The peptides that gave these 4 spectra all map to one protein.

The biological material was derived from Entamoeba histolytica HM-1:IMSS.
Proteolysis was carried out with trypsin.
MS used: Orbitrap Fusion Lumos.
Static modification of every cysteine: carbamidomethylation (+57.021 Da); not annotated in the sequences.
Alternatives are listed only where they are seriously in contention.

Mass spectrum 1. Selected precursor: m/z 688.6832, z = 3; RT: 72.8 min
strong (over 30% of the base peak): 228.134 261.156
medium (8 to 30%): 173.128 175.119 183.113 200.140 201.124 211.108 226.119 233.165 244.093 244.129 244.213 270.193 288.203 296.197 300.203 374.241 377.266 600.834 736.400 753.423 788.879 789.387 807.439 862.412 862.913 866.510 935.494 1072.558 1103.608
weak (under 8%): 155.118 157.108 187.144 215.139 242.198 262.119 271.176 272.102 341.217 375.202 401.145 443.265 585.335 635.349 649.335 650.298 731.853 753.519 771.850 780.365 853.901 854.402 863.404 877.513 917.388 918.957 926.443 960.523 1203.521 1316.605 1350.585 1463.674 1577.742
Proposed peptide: LNIFNENFHQATNFLNK
Confidence: 99%
Fragment matches: a2 (200.140); b2-NH3 (211.108); b2 (228.134); int. NE (244.093); y2-NH3 (244.129); y2 (261.156); int. FN (262.119); b3 (341.217); y3 (374.241); int. NIF (375.202); y5 (635.349); y12 2+ (731.853); y6 (736.400); y13-NH3 2+ (780.365); y13 2+ (788.879); y13 2+ 13C (789.387); y7 (807.439); y14-NH3 2+ (853.901); y14-NH3 2+ 13C (854.402); y14 2+ (862.412); y14 2+ 13C (862.913); y15 2+ (918.957); y8 (935.494); y9 (1072.558)

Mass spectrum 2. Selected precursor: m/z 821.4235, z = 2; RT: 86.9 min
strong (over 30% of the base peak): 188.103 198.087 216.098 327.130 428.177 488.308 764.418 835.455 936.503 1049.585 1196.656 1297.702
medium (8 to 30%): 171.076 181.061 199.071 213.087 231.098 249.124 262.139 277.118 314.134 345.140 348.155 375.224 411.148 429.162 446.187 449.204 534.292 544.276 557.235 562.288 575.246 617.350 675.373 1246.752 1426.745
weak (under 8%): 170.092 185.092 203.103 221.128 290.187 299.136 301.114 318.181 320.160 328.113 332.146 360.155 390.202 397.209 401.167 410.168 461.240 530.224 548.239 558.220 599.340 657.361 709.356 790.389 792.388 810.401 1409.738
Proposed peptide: NTETFITAFELLDK
Confidence: 99%
Fragment matches: a2 (188.103); b2-H2O (198.087); b2-NH3 (199.071); int. TE-CO (203.103); int. TE-H2O (213.087); b2 (216.098); int. TF-CO (221.128); int. TE (231.098); int. TF (249.124); y2 (262.139); int. FE (277.118); int. TET-H2O (314.134); int. TAF (320.160); b3-H2O (327.130); b3-NH3 (328.113); int. TET (332.146); b3 (345.140); int. AFE (348.155); y3 (375.224); int. FEL (390.202); b4-H2O (428.177); b4-NH3 (429.162); b4 (446.187); int. TAFE (449.204); int. AFEL (461.240); y4 (488.308); b5-H2O (575.246); y5-H2O (599.340); y5 (617.350); y6 (764.418); y7 (835.455); y8 (936.503); y9 (1049.585); y10 (1196.656); y11 (1297.702); y12 (1426.745)

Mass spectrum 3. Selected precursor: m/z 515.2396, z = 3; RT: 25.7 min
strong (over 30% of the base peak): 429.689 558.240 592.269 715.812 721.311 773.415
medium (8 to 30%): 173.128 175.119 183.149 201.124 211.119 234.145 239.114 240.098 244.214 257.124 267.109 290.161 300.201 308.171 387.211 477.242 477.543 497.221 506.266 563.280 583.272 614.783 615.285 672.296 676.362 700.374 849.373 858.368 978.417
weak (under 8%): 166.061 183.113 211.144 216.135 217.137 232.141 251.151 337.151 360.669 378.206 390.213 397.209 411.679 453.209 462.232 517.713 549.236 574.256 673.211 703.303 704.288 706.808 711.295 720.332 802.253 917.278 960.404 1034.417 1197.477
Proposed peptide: LSDIHEEHGEYSK
Confidence: 99%
Fragment matches: a2 (173.128); b2-H2O (183.113); b2 (201.124); y2-H2O (216.135); y2 (234.145); y6 2+ (360.669); y3 (397.209); int. SDIH (453.209); y12 3+ (477.543); y9-H2O 2+ (549.236); y9 2+ (558.240); b10 2+ (574.256); y5 (583.272); y10 2+ (614.783); y10 2+ 13C (615.285); y11 2+ (672.296); y6-NH3 (703.303); y12-H2O 2+ (706.808); y12 2+ (715.812); y6 (720.332); y7 (849.373); y8-H2O (960.404); y8 (978.417)
Probable co-eluting peptide: QQPLTTEGR (2+, m/z 515.27): y1 (175.119); y2 (232.141); b2 (257.124); y4 (462.232); y5 (563.280); y6 (676.362); y7 (773.415)

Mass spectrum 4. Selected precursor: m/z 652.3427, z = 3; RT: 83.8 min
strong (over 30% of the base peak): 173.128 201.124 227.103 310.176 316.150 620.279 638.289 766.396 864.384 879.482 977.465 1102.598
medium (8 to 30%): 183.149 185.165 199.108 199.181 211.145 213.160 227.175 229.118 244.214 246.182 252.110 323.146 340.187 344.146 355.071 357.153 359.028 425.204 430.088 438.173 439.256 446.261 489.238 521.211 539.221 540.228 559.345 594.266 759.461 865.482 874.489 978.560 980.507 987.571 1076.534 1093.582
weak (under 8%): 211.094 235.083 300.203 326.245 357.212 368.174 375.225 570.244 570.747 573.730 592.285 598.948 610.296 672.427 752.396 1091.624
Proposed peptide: NHADTVPELVILLDDYK
Confidence: 99%
Fragment matches: int. TV-CO (173.128); int. LV-CO (185.165); int. PE-CO (199.108); int. IL-CO (199.181); int. TV (201.124); int. LV (213.160); int. PE (227.103); int. IL (227.175); int. LD (229.118); b2-NH3 (235.083); b2 (252.110); y2 (310.176); int. DTV (316.150); b3 (323.146); int. LVI (326.245); int. PEL (340.187); int. LDD (344.146); b7 2+ (368.174); y3 (425.204); b4 (438.173); int. VPEL (439.256); b9 2+ (489.238); b5-H2O (521.211); b5 (539.221); y4 (540.228); a6 (610.296); b6-H2O (620.279); b6 (638.289); y6 (766.396); b8 (864.384); y7 (879.482); b9 (977.465); y8 (978.560); b10 (1076.534); y9 (1091.624)

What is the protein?
COP9 signalosome complex subunit 1, putative (EHI_182890, A0A8U0WPD1).

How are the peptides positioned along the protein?
LSDIHEEHGEYSK (101-113), LNIFNENFHQATNFLNK (141-157), NTETFITAFELLDK (184-197), NHADTVPELVILLDDYK (247-263).

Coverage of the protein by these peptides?
Coverage by residue: 61 of 392 (16%).